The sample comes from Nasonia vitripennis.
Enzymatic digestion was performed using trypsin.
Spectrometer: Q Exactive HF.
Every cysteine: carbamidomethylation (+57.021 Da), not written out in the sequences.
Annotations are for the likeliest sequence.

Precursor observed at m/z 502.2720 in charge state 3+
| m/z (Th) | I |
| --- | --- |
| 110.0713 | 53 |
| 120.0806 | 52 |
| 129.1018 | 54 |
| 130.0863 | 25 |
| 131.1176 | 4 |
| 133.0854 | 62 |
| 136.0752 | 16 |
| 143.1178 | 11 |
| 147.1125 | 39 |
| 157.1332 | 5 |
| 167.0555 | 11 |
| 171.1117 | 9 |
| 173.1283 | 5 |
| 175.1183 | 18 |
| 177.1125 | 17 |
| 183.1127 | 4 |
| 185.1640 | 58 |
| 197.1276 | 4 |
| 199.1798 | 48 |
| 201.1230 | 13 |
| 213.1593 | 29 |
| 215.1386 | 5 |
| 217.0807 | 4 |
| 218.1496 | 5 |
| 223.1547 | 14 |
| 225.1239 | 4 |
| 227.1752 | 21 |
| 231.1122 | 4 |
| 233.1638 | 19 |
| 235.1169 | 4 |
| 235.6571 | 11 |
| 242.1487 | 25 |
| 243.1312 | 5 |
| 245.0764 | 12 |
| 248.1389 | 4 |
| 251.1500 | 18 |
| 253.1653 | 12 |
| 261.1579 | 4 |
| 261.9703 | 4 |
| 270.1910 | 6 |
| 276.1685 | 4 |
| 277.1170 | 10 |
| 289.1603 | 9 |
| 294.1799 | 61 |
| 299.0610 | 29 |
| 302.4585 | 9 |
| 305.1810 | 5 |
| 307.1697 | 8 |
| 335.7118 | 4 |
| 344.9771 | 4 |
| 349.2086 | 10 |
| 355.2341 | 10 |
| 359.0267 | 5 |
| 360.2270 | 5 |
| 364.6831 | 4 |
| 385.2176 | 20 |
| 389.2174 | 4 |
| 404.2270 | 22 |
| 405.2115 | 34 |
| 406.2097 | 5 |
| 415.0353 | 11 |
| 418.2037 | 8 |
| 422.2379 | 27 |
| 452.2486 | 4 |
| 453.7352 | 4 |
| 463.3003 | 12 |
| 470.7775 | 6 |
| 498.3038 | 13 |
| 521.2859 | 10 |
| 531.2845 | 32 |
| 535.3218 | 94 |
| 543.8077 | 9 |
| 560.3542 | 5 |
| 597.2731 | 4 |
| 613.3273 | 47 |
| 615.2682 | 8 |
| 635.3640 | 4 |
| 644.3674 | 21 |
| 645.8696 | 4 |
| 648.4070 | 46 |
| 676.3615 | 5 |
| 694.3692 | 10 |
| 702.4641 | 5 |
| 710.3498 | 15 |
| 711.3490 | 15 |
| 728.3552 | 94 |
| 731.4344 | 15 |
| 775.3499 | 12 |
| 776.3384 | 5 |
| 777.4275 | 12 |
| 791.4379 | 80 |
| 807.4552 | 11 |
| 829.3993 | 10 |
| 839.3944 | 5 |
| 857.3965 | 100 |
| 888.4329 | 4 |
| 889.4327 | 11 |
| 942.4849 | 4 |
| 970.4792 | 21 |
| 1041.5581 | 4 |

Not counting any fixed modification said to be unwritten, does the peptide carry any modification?
No, none.

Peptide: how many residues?
The peptide has 12 residues.

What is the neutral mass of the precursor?
First m/z − 1.00728, then × 3: 1503.794 Da.

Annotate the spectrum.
{"120.0806": "Imm-F", "129.1018": "y1-H2O", "130.0863": "y1-NH3", "147.1125": "y1", "199.1798": "int LL-CO", "215.1386": "int EL-CO", "217.0807": "int DE-CO", "225.1239": "int EL-H2O", "227.1752": "int LL", "242.1487": "int LQ", "243.1312": "int EL", "245.0764": "int DE", "253.1653": "b2-NH3", "270.1910": "b2", "276.1685": "y2-H2O", "294.1799": "y2", "307.1697": "b5++", "355.2341": "int LLQ", "364.6831": "b6++", "385.2176": "b3", "389.2174": "int LQF", "404.2270": "y3-H2O", "405.2115": "y3-NH3", "422.2379": "y3", "498.3038": "b4", "535.3218": "y4", "613.3273": "b5", "648.4070": "y5", "710.3498": "b6-H2O", "728.3552": "b6", "829.3993": "a7", "857.3965": "b7", "942.4849": "a8", "970.4792": "b8"}

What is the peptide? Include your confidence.
IRDLDDELLQFK 99%
Probable second peptide in the scan: HLVLPHLEFLSAK [z=3] - y2 218.1496, b2 251.1500, y3 305.1810, b4 463.3003, b5 560.3542, y6 694.3692, y7 807.4552